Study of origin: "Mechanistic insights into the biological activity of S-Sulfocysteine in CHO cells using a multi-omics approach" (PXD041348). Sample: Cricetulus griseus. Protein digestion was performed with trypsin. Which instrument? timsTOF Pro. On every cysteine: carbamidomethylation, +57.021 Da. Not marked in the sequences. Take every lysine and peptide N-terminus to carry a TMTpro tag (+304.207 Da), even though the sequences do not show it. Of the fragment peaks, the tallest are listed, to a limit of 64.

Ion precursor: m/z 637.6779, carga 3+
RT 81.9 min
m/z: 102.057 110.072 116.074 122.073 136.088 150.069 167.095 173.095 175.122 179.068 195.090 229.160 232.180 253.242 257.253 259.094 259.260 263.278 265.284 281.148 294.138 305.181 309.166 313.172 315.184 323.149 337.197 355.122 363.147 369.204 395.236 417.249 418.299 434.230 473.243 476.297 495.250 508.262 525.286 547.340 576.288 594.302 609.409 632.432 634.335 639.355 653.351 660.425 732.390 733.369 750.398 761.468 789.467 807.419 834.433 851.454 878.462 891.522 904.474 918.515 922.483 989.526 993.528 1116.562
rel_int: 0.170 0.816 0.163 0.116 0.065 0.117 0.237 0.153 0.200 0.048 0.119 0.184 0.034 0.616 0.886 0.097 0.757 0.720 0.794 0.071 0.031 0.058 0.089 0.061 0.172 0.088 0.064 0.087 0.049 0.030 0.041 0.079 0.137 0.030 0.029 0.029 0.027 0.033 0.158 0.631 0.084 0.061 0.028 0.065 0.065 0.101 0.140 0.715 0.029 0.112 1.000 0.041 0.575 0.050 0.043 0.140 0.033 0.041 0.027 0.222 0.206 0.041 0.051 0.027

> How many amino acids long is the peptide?
A total of 15 residues.

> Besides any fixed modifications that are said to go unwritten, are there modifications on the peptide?
The answer is no.

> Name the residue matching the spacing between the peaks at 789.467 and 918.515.
The interval measures 129.048 and matches glutamate (E), residue mass 129.043.

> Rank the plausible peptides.
LELEEAATPQGHGVR
Assignment confidence: confident, 99%

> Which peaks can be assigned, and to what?
y1 +R at 175.122, y5 at 525.286, y6 +Q at 653.351, y7 +P at 750.398, y8 +T at 851.454, y9 +A at 922.483, y10 +A at 993.528, b1 +L at 418.299, b2 +E at 547.340, b3 +L at 660.425, b4 +E at 789.467, b5 +E at 918.515, y5-NH3 at 508.262, y7-NH3 at 733.369, y8-NH3 at 834.433, y9-H2O at 904.474, a3 at 632.432, a4 at 761.468, int EE at 259.094, int QGH at 323.149, int PQGHGV at 576.288, Imm-H at 110.072